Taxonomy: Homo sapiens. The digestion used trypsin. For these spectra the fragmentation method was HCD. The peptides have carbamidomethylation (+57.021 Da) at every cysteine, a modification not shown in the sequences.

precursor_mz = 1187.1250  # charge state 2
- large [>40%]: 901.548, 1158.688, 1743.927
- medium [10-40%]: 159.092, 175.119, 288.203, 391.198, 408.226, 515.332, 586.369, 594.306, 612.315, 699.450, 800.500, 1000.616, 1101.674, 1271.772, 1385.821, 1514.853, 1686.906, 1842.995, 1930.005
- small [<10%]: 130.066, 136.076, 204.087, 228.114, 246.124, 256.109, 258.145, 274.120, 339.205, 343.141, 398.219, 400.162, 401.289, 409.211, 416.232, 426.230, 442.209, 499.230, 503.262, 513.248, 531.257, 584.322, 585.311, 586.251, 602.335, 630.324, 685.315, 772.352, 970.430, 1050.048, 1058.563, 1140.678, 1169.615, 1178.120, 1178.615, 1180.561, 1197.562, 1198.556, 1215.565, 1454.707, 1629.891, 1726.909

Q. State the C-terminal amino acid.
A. R, arginine.

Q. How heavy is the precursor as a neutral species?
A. 2372.235 Da; that is (m/z − 1.00728) times 2.

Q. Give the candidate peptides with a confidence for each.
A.
#1 GLSWSVGGDENIGTVTTLANILR, 0.99

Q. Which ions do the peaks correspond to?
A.
159.092 imm. W
175.119 y(1)
246.124 int. SW-CO
256.109 int. SW-H2O
258.145 b(3)
274.120 int. SW
288.203 y(2)
401.289 y(3)
503.262 a(5)
513.248 b(5)-H2O
515.332 y(4)
531.257 b(5)
586.369 y(5)
602.335 a(6)
612.315 b(6)-H2O
630.324 b(6)
699.450 y(6)
800.500 y(7)
901.548 y(8)
970.430 b(10)-H2O
1000.616 y(9)
1050.048 y(20)-NH3(2+)
1058.563 y(20)(2+)
1101.674 y(10)
1140.678 y(11)-H2O
1158.688 y(11)
1178.120 parent-H2O(2+)
1178.615 parent-NH3(2+)
1197.562 b(12)-H2O
1198.556 b(12)-H2O M+1
1215.565 b(12)
1271.772 y(12)
1385.821 y(13)
1454.707 b(15)-H2O
1514.853 y(14)
1629.891 y(15)
1686.906 y(16)
1726.909 y(17)-NH3
1743.927 y(17)
1842.995 y(18)

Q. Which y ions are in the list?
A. y1, y2, y3, y4, y5, y6, y7, y8, y9, y10, y11, y12, y13, y14, y15, y16, y17, y18 and y20.

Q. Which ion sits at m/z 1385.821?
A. The ion observed at m/z 1385.821 is y(13). It represents the last 13 residues (NIGTVTTLANILR), charge 1+.